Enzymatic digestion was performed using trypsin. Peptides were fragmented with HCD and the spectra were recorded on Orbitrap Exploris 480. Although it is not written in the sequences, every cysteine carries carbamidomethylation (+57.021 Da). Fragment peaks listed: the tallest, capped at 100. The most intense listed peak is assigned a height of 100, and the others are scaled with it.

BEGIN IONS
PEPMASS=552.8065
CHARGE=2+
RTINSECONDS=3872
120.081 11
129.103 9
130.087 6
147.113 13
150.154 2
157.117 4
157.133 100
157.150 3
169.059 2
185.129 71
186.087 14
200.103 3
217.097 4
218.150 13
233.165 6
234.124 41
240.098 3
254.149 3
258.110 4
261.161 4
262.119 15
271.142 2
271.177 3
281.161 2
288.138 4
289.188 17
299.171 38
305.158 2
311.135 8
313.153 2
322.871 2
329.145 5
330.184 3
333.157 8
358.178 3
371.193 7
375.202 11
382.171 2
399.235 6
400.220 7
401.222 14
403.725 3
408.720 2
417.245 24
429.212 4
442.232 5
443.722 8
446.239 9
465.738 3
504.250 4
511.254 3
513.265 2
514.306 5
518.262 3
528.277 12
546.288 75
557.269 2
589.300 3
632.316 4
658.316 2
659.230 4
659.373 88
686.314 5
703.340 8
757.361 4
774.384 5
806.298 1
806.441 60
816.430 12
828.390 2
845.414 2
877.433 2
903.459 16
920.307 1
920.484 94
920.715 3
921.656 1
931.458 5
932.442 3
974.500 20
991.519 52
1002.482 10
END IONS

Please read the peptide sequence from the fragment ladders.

The precursor, m/z 552.8065 with charge state 2+, has neutral mass 1103.598 Da.

y series | from C-terminus | start H2O + H+ (19.018):
y1 147.113: +128.095 = K
y2 218.150: +71.037 = A
y3 289.188: +71.038 = A
y4 417.245: +128.057 = Q
y5 546.288: +129.043 = E
y6 659.373: +113.085 = L/I
y7 806.441: +147.068 = F
y8 920.484: +114.043 = N
y9 991.519: +71.035 = A
What remains between the final y ion and the whole peptide (MH+)? 113.09 = L/I

Stepping through the b ions from the N-terminus, beginning from a proton (1.007):
b2 185.129: +184.122 = a gap consistent with A + L/I
b3 299.171: +114.042 = N
b4 446.239: +147.068 = F
b 816.430: +370.191 = a gap of unknown composition
Remainder from the last b ion to MH+ minus water: 270.17 = a gap of unknown composition

For the matched peptide, LANFIEQAAK, the calculated mass is 1103.598 Da. The ladders do not distinguish L from I.

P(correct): 99%
Interpreted peaks: 120.081: F immonium, 129.103: y1-H2O, 130.087: y1-NH3, 147.113: y1, 157.133: a2, 185.129: b2, 186.087: int AN, 200.103: int QA, 218.150: y2, 233.165: int FI-CO, 234.124: int NF-CO, 240.098: int EQ-H2O, 258.110: int EQ, 261.161: int FI, 262.119: int NF, 271.142: int QAA, 271.177: a3, 281.161: b3-H2O, 289.188: y3, 299.171: b3, 311.135: int EQA-H2O, 329.145: int EQA, 333.157: int ANF, 371.193: int IEQ, 375.202: int NFI, 399.235: y4-H2O, 400.220: y4-NH3, 403.725: y7++, 417.245: y4, 429.212: b4-NH3, 442.232: int IEQA, 446.239: b4, 518.262: int FIEQ, 528.277: y5-H2O, 546.288: y5, 659.373: y6, 806.441: y7, 816.430: b7, 903.459: y8-NH3, 920.484: y8, 974.500: y9-NH3, 991.519: y9